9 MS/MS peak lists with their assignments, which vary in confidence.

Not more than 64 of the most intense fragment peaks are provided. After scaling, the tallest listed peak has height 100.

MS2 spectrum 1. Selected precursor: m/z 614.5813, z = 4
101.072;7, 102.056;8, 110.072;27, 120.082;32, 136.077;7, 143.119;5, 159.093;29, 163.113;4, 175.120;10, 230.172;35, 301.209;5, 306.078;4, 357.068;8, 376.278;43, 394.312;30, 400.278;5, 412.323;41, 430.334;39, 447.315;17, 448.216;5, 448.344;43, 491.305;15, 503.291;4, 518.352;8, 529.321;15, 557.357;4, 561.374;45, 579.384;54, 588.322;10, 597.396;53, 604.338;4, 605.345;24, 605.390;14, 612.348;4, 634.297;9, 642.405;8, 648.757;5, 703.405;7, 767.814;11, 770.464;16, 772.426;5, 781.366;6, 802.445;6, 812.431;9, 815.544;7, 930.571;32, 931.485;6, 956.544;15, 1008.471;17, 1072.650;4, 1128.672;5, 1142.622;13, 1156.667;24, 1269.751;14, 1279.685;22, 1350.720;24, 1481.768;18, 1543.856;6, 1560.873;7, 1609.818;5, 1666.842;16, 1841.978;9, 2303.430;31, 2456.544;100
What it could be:
1. [TMT6plex]-AVEIQWWHAMQGALNDK[TMT6plex], 0.99
Fragment annotation: 101.07 is Q immonium, 102.06 is E immonium, 110.07 is H immonium, 159.09 is W immonium, 230.17 is whole tag, 301.21 is b1, 376.28 is y1, 400.28 is b2, 491.31 is y2, 529.32 is b3, 588.32 is y3-NH3, 605.35 is y3, 642.41 is b4, 770.46 is b5, 956.54 is b6, 1142.62 is b7, 1279.69 is b8, 1350.72 is b9, 1481.77 is b10, 1609.82 is b11, 1666.84 is b12

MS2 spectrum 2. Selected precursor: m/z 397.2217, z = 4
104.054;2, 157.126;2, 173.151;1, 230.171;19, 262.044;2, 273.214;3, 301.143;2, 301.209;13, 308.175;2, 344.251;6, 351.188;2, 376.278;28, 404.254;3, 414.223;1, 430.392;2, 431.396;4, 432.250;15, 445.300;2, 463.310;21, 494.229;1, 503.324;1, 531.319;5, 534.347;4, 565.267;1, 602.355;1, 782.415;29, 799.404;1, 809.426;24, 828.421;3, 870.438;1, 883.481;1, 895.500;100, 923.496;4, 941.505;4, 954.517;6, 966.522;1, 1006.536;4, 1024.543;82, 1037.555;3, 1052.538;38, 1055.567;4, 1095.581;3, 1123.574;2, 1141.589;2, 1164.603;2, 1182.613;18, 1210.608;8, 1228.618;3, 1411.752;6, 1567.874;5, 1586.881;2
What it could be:
1. [TMT6plex]-AMVAAVLEASK[TMT6plex] with a calcium ion in place of two protons (+37.947 Da); the site is not settled, 0.90
Fragment annotation: 104.05 is M immonium, 230.17 is whole tag, 273.21 is a1, 301.21 is b1, 376.28 is y1, 404.25 is a2, 432.25 is b2, 445.30 is y2-H2O, 463.31 is y2, 503.32 is a3, 531.32 is b3, 534.35 is y3, 602.36 is b4, 966.52 is y7-H2O, 1024.54 is a8, 1037.56 is y8-H2O, 1052.54 is b8, 1055.57 is y8, 1095.58 is a9, 1123.57 is b9, 1182.61 is a10, 1210.61 is b10

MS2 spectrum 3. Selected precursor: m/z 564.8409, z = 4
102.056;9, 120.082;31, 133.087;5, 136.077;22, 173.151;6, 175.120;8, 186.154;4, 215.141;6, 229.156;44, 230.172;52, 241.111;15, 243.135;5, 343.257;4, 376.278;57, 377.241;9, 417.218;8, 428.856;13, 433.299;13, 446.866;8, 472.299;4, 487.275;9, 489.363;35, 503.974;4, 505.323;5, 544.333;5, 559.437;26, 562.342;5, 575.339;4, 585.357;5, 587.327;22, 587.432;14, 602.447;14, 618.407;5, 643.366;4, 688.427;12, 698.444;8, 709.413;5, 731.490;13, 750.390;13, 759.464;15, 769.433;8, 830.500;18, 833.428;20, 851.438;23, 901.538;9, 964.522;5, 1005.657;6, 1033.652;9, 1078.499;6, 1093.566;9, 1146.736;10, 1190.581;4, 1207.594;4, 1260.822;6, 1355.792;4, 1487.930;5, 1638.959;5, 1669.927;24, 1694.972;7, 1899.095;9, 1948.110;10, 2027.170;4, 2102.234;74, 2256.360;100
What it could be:
1. [TMT6plex]-K[TMT6plex]PYSVILLDEIEK[TMT6plex] plus a sodium ion in place of a proton (+21.982 Da), site not determined, 0.90
Fragment annotation: 102.06 is E immonium, 136.08 is Y immonium, 230.17 is whole tag, 376.28 is y1, 505.32 is y2, 559.44 is a1, 587.43 is b1, 618.41 is y3, 769.43 is y4, 1005.66 is a5, 1033.65 is b5, 1146.74 is b6, 1487.93 is b9, 1638.96 is b10, 1669.93 is y12, 2256.36 is precursor

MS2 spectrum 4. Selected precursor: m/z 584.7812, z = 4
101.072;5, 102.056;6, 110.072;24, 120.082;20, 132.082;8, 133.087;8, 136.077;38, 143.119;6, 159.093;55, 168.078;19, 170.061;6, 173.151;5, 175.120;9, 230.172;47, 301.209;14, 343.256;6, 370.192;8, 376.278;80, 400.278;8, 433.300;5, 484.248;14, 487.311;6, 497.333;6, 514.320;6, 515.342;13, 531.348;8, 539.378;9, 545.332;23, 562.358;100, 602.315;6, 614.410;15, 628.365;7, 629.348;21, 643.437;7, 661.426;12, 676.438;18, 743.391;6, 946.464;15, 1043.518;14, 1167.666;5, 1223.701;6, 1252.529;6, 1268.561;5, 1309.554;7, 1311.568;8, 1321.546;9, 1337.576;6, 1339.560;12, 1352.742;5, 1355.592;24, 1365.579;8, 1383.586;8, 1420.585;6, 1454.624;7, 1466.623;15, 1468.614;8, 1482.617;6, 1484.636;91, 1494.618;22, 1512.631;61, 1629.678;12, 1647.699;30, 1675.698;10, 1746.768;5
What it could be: no peptide assigned

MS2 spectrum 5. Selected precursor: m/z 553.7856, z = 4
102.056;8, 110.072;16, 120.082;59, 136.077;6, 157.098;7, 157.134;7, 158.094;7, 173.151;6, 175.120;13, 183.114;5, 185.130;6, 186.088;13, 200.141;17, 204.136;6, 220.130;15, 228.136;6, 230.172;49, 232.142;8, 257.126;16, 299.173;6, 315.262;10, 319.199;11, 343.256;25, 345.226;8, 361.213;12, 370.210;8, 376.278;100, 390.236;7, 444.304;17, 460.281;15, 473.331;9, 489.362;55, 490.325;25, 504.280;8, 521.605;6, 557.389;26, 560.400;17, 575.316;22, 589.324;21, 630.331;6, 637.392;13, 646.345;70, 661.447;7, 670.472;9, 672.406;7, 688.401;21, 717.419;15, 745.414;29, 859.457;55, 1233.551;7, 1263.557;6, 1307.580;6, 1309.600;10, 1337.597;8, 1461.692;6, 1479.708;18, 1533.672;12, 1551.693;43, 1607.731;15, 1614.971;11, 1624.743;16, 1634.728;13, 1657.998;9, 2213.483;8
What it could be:
1. [TMT6plex]-IFFTNSGSESVDTALK[TMT6plex] with a calcium ion in place of two protons (+37.947 Da); the site is not settled, 0.90
Fragment annotation: 120.08 is F immonium, 230.17 is whole tag, 315.26 is a1, 343.26 is b1, 376.28 is y1, 489.36 is y2, 490.33 is b2, 560.40 is y3, 637.39 is b3, 661.45 is y4, 1309.60 is a10, 1337.60 is b10, 1533.67 is b12-H2O, 1551.69 is b12, 1634.73 is b13-H2O

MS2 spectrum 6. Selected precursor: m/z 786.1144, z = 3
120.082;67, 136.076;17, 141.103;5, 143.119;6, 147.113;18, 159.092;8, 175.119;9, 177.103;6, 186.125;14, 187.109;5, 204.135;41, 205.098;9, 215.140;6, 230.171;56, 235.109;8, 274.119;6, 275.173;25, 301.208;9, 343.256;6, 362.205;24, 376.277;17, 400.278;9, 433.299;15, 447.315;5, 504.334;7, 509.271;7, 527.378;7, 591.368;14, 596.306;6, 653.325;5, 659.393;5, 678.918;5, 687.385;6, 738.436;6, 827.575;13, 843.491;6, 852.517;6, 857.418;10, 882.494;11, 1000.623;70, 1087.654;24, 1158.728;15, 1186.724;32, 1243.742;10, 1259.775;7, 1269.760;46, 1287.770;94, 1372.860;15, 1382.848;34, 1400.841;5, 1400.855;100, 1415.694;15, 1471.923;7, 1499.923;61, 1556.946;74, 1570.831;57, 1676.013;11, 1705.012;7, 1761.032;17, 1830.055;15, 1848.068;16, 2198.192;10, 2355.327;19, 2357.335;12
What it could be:
1. AVAK[TMT6plex]GDSVTLVGFGSFSAGK[TMT6plex], 0.85
2. something else, 0.15
Fragment annotation: 120.08 is F immonium, 143.12 is a2, 230.17 is whole tag, 376.28 is y1, 433.30 is y2, 504.33 is y3, 591.37 is y4, 738.44 is y5, 882.49 is y7

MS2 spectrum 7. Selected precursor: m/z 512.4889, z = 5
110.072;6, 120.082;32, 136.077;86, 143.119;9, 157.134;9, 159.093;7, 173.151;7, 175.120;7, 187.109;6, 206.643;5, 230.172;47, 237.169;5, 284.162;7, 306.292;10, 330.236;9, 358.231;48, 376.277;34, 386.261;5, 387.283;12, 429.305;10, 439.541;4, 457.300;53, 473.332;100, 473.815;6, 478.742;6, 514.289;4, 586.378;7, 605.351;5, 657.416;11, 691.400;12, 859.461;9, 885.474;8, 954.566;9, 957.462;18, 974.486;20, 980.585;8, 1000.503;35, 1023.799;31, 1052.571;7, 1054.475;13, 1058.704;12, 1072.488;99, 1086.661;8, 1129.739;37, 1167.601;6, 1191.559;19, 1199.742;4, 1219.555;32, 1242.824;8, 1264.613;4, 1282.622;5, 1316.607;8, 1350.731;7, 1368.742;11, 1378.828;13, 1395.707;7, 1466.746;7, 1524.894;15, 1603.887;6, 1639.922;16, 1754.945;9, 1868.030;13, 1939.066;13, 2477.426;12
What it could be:
1. [TMT6plex]-QVYALDDFPLAIK[TMT6plex]DPK[TMT6plex] plus a calcium ion in place of two protons (+37.947 Da), site not determined, 0.90
Fragment annotation: 120.08 is F immonium, 136.08 is Y immonium, 230.17 is whole tag, 237.17 is y2 2+, 330.24 is a1, 358.23 is b1, 376.28 is y1, 429.31 is a2, 457.30 is b2, 473.33 is y2, 586.38 is IK[TMT6plex]D internal, 657.42 is AIK[TMT6plex]D internal, 691.40 is b4, 1054.48 is b7-H2O, 1058.70 is y5, 1072.49 is b7, 1129.74 is y6, 1191.56 is a8, 1219.56 is b8, 1242.82 is y7, 1316.61 is b9, 1639.92 is y10, 1754.95 is y11, 1868.03 is y12, 1939.07 is y13

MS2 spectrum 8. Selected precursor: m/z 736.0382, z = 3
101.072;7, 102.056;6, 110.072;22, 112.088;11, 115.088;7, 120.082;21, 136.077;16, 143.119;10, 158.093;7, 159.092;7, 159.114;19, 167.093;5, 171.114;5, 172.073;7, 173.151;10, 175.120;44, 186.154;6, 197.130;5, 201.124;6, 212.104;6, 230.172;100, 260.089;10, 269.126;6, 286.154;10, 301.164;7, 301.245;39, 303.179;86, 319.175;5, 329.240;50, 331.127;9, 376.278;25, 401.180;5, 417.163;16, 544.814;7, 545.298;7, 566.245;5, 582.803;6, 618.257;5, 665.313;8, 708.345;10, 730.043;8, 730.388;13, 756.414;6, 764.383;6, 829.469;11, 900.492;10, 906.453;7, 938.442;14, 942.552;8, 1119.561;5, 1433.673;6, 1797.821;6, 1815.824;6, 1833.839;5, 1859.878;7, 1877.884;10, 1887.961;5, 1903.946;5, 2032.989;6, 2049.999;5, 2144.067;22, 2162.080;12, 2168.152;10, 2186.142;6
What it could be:
1. [TMT6plex]-VPNTDNLGLDAVGLAADQR + a calcium ion in place of two protons (+37.947 Da) (site open), 0.40
2. something else, 0.60
Fragment annotation: 101.07 is Q immonium, 112.09 is R-NH3 immonium, 158.09 is y1-NH3, 175.12 is y1, 230.17 is whole tag, 286.15 is y2-NH3, 301.25 is a1, 303.18 is y2, 329.24 is b1, 331.13 is NTD internal, 401.18 is y3-NH3, 730.04 is precursor-H2O 3+, 730.39 is y7, 756.41 is b5, 900.49 is y9, 1433.67 is y14-NH3, 1859.88 is y18-H2O, 1877.88 is y18, 1903.95 is b17

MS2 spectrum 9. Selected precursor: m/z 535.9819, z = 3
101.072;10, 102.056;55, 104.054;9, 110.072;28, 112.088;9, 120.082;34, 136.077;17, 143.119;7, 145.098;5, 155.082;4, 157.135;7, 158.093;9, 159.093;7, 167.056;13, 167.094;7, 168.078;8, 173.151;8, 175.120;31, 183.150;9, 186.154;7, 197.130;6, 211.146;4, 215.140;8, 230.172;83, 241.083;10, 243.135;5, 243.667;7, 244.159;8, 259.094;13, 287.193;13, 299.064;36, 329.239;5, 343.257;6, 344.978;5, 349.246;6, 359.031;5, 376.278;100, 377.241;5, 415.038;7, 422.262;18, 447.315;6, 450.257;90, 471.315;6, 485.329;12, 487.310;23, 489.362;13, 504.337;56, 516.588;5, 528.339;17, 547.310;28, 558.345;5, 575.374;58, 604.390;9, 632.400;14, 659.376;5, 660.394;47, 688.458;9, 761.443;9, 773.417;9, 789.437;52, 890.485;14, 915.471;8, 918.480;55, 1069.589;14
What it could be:
1. [TMT6plex]-GYPIEQ[Deamidated]LAQK[TMT6plex], 0.98
Fragment annotation: 101.07 is Q immonium, 102.06 is E immonium, 136.08 is Y immonium, 183.15 is PI-CO internal, 211.15 is PI internal, 215.14 is IE-CO internal, 230.17 is whole tag, 241.08 is EQ[Deamidated]-H2O internal, 243.14 is IE internal, 244.16 is y2-NH3 2+, 259.09 is EQ[Deamidated] internal, 287.19 is b1, 376.28 is y1, 422.26 is a2, 450.26 is b2, 487.31 is y2-NH3, 504.34 is y2, 547.31 is b3, 558.35 is y3-NH3, 575.37 is y3, 632.40 is a4, 660.39 is b4, 688.46 is y4, 761.44 is a5, 789.44 is b5, 890.49 is a6, 918.48 is b6

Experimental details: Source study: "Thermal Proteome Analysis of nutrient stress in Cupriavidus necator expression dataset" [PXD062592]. The sample was obtained from Cupriavidus necator H16. Enzyme: trypsin. Measured on Q Exactive. Note that fragments of known charge are reported as if singly charged.